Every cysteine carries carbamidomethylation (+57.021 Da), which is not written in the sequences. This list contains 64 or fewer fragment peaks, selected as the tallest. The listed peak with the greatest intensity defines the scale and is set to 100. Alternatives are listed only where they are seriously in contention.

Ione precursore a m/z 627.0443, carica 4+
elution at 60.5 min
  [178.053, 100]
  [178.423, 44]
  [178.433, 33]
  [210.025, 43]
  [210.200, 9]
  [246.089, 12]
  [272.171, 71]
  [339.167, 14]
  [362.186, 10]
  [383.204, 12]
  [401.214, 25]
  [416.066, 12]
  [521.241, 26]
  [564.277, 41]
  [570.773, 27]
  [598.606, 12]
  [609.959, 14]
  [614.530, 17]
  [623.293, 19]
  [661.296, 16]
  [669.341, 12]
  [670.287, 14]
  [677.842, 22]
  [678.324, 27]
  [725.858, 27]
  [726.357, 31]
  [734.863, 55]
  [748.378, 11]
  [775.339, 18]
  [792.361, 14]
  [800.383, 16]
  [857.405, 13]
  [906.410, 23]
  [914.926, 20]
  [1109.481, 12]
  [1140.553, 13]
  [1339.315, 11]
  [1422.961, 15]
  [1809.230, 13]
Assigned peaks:
ion	m/z
int(NM)	246.09
y2	272.17
y3-H2O	383.20
y3	401.21
b8²⁺	521.24
y4	564.28
b9²⁺	570.77
b15³⁺	609.96
y5-NH3	661.30
b11²⁺	677.84
y5	678.32
b12-H2O²⁺	725.86
b12-NH3²⁺	726.36
b12²⁺	734.86
y6-NH3	775.34
y6	792.36
b13²⁺	800.38
b14²⁺	857.41
y7	906.41
b9	1140.55
Top candidate: DQT(+27.99)IRFDHVITNMNNNYEPR (uncertain, 55%); or (+27.99)-DQTIRFDHVITNMNNNYEPR (outside chance, 25%); or other (outside chance, 20%)
The doubt is over which residue is modified.

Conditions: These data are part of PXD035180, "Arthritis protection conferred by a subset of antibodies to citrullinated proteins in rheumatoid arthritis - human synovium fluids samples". The sample analysed here came from Homo sapiens. Sample conditions: material: synovial fluid, immunoprecipitated; clinical group: rheumatoid arthritis. Enzyme: trypsin. Instrument: Orbitrap Fusion Lumos; fragmentation: HCD.